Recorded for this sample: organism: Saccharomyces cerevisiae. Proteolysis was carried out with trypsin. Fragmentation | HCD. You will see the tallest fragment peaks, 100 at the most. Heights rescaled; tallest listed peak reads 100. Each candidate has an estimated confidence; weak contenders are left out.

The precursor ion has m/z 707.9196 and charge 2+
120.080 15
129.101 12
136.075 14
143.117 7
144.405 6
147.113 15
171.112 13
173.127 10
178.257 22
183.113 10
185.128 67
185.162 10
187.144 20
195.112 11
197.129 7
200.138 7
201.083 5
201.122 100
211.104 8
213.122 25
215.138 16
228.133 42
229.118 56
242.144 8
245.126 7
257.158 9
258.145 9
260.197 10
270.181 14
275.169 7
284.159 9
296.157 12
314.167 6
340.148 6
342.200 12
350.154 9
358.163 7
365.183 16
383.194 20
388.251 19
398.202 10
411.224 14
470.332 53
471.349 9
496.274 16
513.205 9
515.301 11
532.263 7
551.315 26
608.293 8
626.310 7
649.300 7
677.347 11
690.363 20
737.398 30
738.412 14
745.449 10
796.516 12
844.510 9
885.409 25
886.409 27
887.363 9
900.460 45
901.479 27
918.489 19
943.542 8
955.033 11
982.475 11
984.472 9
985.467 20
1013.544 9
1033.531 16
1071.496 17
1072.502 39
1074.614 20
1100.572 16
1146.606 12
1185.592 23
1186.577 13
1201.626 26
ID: LNIDYNLVPLIK
Posterior probability: 90%
Formula: C67H111N15O18
Error: +1.1 ppm
Matched intensity: 13%
Bond coverage: 5 of 11
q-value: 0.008
Observed mass: 1413.825 Da
Fragment ions: y1-H2O 129.101, imm(Y) 136.075, y1 147.113, a2 200.138, b2-NH3 211.104, b2 228.133, y2 260.197, y4 470.332, y9 1074.614